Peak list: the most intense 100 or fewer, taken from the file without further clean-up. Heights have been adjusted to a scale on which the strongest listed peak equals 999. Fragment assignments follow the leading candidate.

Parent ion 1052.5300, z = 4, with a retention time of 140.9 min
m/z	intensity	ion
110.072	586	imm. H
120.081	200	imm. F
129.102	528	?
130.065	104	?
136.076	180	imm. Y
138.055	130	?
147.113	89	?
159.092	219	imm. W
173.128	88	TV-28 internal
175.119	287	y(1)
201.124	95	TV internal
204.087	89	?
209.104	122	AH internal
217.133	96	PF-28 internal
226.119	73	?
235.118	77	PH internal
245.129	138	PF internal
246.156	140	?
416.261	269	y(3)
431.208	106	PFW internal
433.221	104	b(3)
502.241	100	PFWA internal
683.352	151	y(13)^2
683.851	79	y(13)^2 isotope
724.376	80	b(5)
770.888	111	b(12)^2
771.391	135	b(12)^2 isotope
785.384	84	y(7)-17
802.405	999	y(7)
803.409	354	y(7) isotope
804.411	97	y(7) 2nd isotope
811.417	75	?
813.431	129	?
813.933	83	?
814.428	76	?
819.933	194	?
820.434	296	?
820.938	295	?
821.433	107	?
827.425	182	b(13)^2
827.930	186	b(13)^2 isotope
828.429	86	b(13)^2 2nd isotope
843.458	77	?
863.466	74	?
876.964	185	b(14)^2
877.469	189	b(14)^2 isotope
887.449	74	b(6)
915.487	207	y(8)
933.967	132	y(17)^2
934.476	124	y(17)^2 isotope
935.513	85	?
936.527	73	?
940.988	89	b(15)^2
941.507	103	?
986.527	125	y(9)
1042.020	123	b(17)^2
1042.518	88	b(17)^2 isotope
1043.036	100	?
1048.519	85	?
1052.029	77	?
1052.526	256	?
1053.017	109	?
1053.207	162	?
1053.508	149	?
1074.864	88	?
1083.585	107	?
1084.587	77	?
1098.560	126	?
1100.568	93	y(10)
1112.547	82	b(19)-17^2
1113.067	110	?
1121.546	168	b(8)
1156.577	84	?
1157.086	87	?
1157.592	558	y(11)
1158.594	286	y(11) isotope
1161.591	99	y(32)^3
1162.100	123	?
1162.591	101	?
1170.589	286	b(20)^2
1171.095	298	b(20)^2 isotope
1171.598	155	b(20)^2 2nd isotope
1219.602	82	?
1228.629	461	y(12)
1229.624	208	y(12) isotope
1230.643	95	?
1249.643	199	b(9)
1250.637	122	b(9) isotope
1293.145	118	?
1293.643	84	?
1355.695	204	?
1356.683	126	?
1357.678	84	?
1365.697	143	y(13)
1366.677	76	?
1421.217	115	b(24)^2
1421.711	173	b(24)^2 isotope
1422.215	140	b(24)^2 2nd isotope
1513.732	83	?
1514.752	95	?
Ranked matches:
1. RFEYKYSFKGPHLVQSDGTVPFWAHAGNAIPSSDQIR selected as M+1, probability 90%
Calculated monoisotopic mass: 4205.0871 Da; Intensity explained: 64%; Cleavages seen: 20 of 36; Protein: Protein ERGIC-53 (LMAN1, P49257); Precursor neutral mass: 4206.091 Da (M+1 peak); Order not shown by the fragments: R1-E3, Y4-K5, S7-F8, G10-H12, S16-D17, G18-V20, P21-A24, P31-D34, Q35-I36

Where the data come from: Sample from Homo sapiens. The protease here was trypsin. Fragmentation mode: HCD.